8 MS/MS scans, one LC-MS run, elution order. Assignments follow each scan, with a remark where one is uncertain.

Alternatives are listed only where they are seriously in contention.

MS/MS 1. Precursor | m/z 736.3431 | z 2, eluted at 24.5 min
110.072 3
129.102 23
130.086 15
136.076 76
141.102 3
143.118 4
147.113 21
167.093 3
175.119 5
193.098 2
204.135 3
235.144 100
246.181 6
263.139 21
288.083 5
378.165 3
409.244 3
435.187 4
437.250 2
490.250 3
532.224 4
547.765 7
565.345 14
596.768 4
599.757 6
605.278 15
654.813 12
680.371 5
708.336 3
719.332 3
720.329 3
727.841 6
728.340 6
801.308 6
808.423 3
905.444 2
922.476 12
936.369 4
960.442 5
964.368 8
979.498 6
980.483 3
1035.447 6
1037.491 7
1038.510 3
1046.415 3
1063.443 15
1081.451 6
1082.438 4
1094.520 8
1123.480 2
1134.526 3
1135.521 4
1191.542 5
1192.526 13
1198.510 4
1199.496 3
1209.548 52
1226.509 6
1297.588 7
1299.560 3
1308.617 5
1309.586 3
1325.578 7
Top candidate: no peptide assigned
Neutral mass: 1470.672 Da

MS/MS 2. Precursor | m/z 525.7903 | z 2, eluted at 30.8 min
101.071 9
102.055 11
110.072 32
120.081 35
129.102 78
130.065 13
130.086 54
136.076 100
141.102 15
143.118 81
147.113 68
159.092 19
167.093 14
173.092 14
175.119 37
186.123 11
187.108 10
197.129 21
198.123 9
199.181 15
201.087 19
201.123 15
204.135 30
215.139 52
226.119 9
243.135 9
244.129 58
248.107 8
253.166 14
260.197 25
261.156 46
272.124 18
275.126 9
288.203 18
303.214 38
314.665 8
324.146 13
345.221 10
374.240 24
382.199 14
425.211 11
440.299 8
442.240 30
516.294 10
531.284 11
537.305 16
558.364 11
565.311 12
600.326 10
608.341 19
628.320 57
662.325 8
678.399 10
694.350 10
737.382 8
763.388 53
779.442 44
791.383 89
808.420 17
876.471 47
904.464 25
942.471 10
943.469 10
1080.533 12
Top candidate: no peptide assigned
Neutral mass: 1049.566 Da

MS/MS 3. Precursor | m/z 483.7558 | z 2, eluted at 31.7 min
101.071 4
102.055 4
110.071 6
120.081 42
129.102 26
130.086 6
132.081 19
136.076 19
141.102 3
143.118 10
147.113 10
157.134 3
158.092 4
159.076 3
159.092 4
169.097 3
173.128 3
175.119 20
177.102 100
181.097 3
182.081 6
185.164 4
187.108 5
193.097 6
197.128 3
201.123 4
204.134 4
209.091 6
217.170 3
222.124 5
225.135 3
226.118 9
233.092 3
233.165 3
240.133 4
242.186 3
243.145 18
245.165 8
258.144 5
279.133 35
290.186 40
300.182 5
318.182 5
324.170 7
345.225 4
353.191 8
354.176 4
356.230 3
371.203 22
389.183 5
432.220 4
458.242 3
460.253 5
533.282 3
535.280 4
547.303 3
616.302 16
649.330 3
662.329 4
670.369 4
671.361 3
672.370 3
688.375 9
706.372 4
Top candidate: unidentified
Neutral mass: 965.497 Da

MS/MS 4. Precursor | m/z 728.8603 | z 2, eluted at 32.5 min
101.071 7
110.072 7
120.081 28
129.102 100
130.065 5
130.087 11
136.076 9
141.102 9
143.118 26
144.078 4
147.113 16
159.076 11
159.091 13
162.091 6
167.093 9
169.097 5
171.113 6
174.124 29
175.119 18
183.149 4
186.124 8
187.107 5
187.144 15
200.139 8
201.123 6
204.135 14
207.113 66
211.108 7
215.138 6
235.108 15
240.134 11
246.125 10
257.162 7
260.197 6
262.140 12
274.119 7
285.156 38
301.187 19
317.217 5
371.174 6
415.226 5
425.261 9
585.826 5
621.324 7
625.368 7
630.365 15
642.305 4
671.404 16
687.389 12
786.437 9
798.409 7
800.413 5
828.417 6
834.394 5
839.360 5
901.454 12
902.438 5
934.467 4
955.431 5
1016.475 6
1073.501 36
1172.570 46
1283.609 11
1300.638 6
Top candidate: [Carbamidomethyl]-VQVGDDDFVHIR (confidence 0.85)
Modifications: carbamidomethylation on the N-terminus
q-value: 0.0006
Neutral mass: 1455.706 Da
What each peak is:
101.071 7 imm(Q)
110.072 7 imm(H)
120.081 28 imm(F)
129.102 100 a1
130.065 5 ?
130.087 11 ?
136.076 9 ?
141.102 9 ?
143.118 26 ?
144.078 4 ?
147.113 16 ?
159.076 11 ?
159.091 13 ?
162.091 6 ?
167.093 9 ?
169.097 5 ?
171.113 6 ?
174.124 29 ?
175.119 18 y1
183.149 4 ?
186.124 8 ?
187.107 5 ?
187.144 15 ?
200.139 8 ?
201.123 6 ?
204.135 14 ?
207.113 66 ?
211.108 7 ?
215.138 6 ?
235.108 15 ?
240.134 11 ?
246.125 10 ?
257.162 7 a2
260.197 6 ?
262.140 12 ?
274.119 7 ?
285.156 38 b2
301.187 19 ?
317.217 5 ?
371.174 6 ?
415.226 5 ?
425.261 9 y3
585.826 5 ?
621.324 7 ?
625.368 7 ?
630.365 15 ?
642.305 4 y11-17^2
671.404 16 y5
687.389 12 ?
786.437 9 y6
798.409 7 ?
800.413 5 ?
828.417 6 ?
834.394 5 ?
839.360 5 ?
901.454 12 y7
902.438 5 ?
934.467 4 ?
955.431 5 ?
1016.475 6 y8
1073.501 36 y9
1172.570 46 y10
1283.609 11 y11-17
1300.638 6 y11

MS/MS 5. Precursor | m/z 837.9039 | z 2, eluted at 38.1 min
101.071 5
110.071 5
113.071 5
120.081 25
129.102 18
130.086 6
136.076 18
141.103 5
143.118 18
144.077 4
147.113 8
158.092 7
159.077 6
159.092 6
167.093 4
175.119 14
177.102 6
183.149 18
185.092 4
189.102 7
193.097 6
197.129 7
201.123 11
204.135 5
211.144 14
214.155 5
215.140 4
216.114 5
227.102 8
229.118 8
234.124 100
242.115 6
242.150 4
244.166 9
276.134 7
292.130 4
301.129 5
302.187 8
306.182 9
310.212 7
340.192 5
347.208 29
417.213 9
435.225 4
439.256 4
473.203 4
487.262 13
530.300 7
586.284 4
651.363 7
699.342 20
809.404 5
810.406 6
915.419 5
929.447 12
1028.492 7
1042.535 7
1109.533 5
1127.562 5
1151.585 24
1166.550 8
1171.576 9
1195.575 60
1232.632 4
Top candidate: DIFQEIYDK[Carbamidomethyl]QYR (confidence 0.30); DIFQEIYD[Carbamidomethyl]KQYR (confidence 0.05)
Neutral mass: 1673.793 Da
What each peak is under the best match:
101.071 5 imm(Q)
110.071 5 ?
113.071 5 ?
120.081 25 imm(F)
129.102 18 ?
130.086 6 ?
136.076 18 imm(Y)
141.103 5 ?
143.118 18 ?
144.077 4 ?
147.113 8 ?
158.092 7 y1-17
159.077 6 ?
159.092 6 ?
167.093 4 ?
175.119 14 y1
177.102 6 ?
183.149 18 ?
185.092 4 ?
189.102 7 ?
193.097 6 ?
197.129 7 ?
201.123 11 a2
204.135 5 ?
211.144 14 ?
214.155 5 ?
215.140 4 ?
216.114 5 ?
227.102 8 ?
229.118 8 b2
234.124 100 ?
242.115 6 ?
242.150 4 ?
244.166 9 ?
276.134 7 ?
292.130 4 ?
301.129 5 ?
302.187 8 ?
306.182 9 ?
310.212 7 ?
340.192 5 ?
347.208 29 ?
417.213 9 ?
435.225 4 ?
439.256 4 ?
473.203 4 ?
487.262 13 ?
530.300 7 ?
586.284 4 ?
651.363 7 y4
699.342 20 ?
809.404 5 ?
810.406 6 ?
915.419 5 ?
929.447 12 y6
1028.492 7 ?
1042.535 7 y7
1109.533 5 ?
1127.562 5 ?
1151.585 24 ?
1166.550 8 ?
1171.576 9 y8
1195.575 60 ?
1232.632 4 ?

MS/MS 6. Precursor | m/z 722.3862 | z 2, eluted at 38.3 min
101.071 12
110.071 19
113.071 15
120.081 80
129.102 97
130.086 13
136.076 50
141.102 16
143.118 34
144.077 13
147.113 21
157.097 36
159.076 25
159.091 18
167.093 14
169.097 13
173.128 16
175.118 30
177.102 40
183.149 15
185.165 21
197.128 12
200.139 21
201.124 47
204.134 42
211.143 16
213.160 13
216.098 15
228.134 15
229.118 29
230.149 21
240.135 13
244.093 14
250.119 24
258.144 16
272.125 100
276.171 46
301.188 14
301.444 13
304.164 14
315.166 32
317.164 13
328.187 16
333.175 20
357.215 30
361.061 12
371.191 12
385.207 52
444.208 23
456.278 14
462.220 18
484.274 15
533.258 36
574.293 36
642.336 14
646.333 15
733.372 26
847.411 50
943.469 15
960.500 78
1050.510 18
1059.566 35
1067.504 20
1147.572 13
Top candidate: GVDLVLNSLAEE[Carbamidomethyl]K (confidence 0.70)
Neutral mass: 1442.758 Da
What each peak is:
101.071 12 ?
110.071 19 ?
113.071 15 ?
120.081 80 ?
129.102 97 a2
130.086 13 y1-17
136.076 50 ?
141.102 16 ?
143.118 34 ?
144.077 13 ?
147.113 21 y1
157.097 36 b2
159.076 25 ?
159.091 18 ?
167.093 14 ?
169.097 13 ?
173.128 16 internal SL-28
175.118 30 ?
177.102 40 ?
183.149 15 ?
185.165 21 internal LV-28
197.128 12 ?
200.139 21 internal LN-28
201.124 47 internal SL
204.134 42 ?
211.143 16 ?
213.160 13 internal LV
216.098 15 ?
228.134 15 internal LN
229.118 29 internal DL
230.149 21 ?
240.135 13 ?
244.093 14 ?
250.119 24 ?
258.144 16 ?
272.125 100 b3
276.171 46 ?
301.188 14 ?
301.444 13 ?
304.164 14 ?
315.166 32 y2-18
317.164 13 ?
328.187 16 internal VDL
333.175 20 y2
357.215 30 a4
361.061 12 ?
371.191 12 ?
385.207 52 b4
444.208 23 y3-18
456.278 14 a5
462.220 18 y3
484.274 15 b5
533.258 36 y4
574.293 36 ?
642.336 14 ?
646.333 15 y5
733.372 26 y6
847.411 50 y7
943.469 15 y8-17
960.500 78 y8
1050.510 18 ?
1059.566 35 y9
1067.504 20 ?
1147.572 13 ?

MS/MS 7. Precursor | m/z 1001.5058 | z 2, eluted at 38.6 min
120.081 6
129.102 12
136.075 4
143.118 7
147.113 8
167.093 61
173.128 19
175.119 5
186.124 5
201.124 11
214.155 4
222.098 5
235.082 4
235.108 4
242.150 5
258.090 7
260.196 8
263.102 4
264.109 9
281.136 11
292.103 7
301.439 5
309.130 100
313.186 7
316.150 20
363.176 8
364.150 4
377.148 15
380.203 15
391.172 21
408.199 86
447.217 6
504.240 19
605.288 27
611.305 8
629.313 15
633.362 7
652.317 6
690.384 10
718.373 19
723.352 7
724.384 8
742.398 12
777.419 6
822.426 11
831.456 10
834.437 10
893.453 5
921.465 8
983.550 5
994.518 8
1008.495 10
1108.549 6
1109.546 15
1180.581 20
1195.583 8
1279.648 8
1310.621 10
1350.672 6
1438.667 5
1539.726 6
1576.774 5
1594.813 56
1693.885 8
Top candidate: [Carbamidomethyl]-HNVPFAVATSSGSGPFELK (confidence 0.55); H[Carbamidomethyl]NVPFAVATSSGSGPFELK (confidence 0.20)
Neutral mass: 2000.997 Da
What each peak is under the best match:
120.081 6 imm(F)
129.102 12 y1-18
136.075 4 ?
143.118 7 ?
147.113 8 y1
167.093 61 a1
173.128 19 ?
175.119 5 ?
186.124 5 ?
201.124 11 ?
214.155 4 ?
222.098 5 ?
235.082 4 ?
235.108 4 ?
242.150 5 internal AVA
258.090 7 ?
260.196 8 y2
263.102 4 ?
264.109 9 ?
281.136 11 a2
292.103 7 b2-17
301.439 5 ?
309.130 100 b2
313.186 7 ?
316.150 20 ?
363.176 8 ?
364.150 4 ?
377.148 15 ?
380.203 15 a3
391.172 21 b3-17
408.199 86 b3
447.217 6 ?
504.240 19 ?
605.288 27 ?
611.305 8 ?
629.313 15 ?
633.362 7 y5
652.317 6 b5
690.384 10 y6
718.373 19 ?
723.352 7 b6
724.384 8 ?
742.398 12 ?
777.419 6 y7
822.426 11 b7
831.456 10 ?
834.437 10 y8
893.453 5 b8
921.465 8 y9
983.550 5 ?
994.518 8 b9
1008.495 10 y10
1108.549 6 ?
1109.546 15 y11
1180.581 20 y12
1195.583 8 ?
1279.648 8 y13
1310.621 10 ?
1350.672 6 y14
1438.667 5 ?
1539.726 6 ?
1576.774 5 y16-18
1594.813 56 y16
1693.885 8 y17

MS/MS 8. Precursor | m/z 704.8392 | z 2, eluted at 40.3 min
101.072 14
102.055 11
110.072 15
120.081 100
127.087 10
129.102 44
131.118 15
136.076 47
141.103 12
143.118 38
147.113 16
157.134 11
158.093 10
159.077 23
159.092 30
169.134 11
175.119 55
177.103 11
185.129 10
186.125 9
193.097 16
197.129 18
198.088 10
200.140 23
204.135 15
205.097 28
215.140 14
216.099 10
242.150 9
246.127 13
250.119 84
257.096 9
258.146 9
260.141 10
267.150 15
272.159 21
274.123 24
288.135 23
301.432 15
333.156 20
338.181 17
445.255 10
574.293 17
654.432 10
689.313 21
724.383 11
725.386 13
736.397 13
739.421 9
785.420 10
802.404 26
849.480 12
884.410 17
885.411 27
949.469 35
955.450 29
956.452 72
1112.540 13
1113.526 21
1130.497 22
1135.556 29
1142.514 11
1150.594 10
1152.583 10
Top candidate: LC[Carbamidomethyl]WFLDE[Carbamidomethyl]AAAR (confidence 0.45)
Neutral mass: 1407.664 Da
What each peak is:
101.072 14 ?
102.055 11 ?
110.072 15 ?
120.081 100 imm(F)
127.087 10 ?
129.102 44 ?
131.118 15 ?
136.076 47 ?
141.103 12 ?
143.118 38 ?
147.113 16 ?
157.134 11 ?
158.093 10 y1-17
159.077 23 ?
159.092 30 imm(W)
169.134 11 ?
175.119 55 y1
177.103 11 ?
185.129 10 ?
186.125 9 ?
193.097 16 ?
197.129 18 ?
198.088 10 ?
200.140 23 ?
204.135 15 ?
205.097 28 ?
215.140 14 ?
216.099 10 ?
242.150 9 ?
246.127 13 a2
250.119 84 ?
257.096 9 ?
258.146 9 ?
260.141 10 ?
267.150 15 ?
272.159 21 ?
274.123 24 b2
288.135 23 ?
301.432 15 ?
333.156 20 ?
338.181 17 ?
445.255 10 ?
574.293 17 y5
654.432 10 ?
689.313 21 y6
724.383 11 ?
725.386 13 ?
736.397 13 ?
739.421 9 ?
785.420 10 ?
802.404 26 y7
849.480 12 ?
884.410 17 ?
885.411 27 ?
949.469 35 y8
955.450 29 ?
956.452 72 ?
1112.540 13 ?
1113.526 21 ?
1130.497 22 ?
1135.556 29 y9
1142.514 11 ?
1150.594 10 ?
1152.583 10 ?

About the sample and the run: The sample was taken from Equus caballus. The study examines how the proteome and transcriptome of the equine embryo change during maternal recognition of pregnancy. Embryos were collected by uterine flushing from mares on days 10 to 13 after ovulation, and proteins were compared mainly between small (≤5 mm) and large (≥7 mm) embryos. Experimental condition: material: embryo (conceptus). Enzyme: trypsin. MS instrument: Q Exactive HF | fragmentation: HCD.